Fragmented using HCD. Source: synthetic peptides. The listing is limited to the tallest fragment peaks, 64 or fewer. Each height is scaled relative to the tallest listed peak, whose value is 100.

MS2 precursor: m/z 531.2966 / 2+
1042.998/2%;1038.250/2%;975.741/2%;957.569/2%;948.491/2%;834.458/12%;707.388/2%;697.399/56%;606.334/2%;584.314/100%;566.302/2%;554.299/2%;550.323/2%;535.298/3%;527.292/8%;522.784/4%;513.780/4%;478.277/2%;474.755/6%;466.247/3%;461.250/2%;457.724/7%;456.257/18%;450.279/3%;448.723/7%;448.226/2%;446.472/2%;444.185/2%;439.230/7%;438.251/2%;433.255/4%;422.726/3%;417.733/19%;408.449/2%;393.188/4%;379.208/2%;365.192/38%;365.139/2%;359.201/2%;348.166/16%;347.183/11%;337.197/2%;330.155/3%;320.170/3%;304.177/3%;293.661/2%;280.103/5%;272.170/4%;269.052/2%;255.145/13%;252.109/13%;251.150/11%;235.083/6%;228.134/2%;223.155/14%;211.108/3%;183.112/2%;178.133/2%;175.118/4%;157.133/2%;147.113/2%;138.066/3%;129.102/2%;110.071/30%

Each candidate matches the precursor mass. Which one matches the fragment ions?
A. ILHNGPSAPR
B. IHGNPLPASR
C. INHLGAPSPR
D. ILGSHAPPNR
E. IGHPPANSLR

The peptide is INHLGAPSPR (C).

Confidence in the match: confident, 99%
Interpreted peaks: {"175.118": "y1 +R", "272.170": "y2 +P", "359.201": "y3 +S", "456.257": "y4 +P", "527.292": "y5 +A", "584.314": "y6 +G", "697.399": "y7 +L", "834.458": "y8 +H", "417.733": "y8^2", "948.491": "y9 +N", "474.755": "y9^2", "228.134": "b2 +IN", "365.192": "b3 +H", "478.277": "b4 +L", "535.298": "b5 +G", "606.334": "b6 +A", "255.145": "y2-NH3", "438.251": "y4-H2O", "439.230": "y4-NH3", "566.302": "y6-H2O", "211.108": "b2-NH3", "347.183": "b3-H2O", "348.166": "b3-NH3", "461.250": "b4-NH3", "337.197": "a3", "450.279": "a4", "522.784": "p-NH3^2", "223.155": "HL-CO internal", "251.150": "HL internal", "252.109": "NH internal", "379.208": "HLGA internal", "110.071": "imm(H)"}